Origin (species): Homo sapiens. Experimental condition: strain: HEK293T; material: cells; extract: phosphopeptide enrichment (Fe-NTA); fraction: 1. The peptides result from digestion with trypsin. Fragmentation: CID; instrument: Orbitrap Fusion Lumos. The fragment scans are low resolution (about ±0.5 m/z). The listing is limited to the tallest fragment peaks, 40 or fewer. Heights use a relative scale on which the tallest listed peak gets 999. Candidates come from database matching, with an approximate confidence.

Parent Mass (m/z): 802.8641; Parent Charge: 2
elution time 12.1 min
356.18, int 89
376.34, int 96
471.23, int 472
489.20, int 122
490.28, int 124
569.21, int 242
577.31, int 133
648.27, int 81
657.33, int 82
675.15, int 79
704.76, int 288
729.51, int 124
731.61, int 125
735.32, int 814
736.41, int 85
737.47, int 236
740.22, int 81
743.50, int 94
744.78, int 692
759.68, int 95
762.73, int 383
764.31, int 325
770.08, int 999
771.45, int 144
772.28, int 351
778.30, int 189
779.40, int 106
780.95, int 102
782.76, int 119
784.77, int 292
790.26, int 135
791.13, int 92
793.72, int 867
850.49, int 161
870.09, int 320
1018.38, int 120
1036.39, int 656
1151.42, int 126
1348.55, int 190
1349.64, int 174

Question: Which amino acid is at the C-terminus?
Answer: K, that is, lysine.

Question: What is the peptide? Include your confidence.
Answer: [TMT6plex]-GS[Phospho]DGEDSASGGK[TMT6plex]
Estimated confidence: 99%

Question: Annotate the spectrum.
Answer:
- 356.18: b2-H3PO4
- 376.34: y1
- 471.23: b3-H3PO4
- 490.28: y3
- 569.21: b3
- 577.31: y4
- 648.27: y5
- 657.33: b5-H3PO4
- 735.32: y6
- 736.41: y6 iso1
- 772.28: b6-H3PO4
- 793.72: parent-H2O²⁺
- 850.49: y7
- 870.09: b6
- 1018.38: y9-H2O
- 1036.39: y9
- 1151.42: y10

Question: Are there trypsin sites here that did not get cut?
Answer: Zero.

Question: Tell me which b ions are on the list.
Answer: b3 and b6.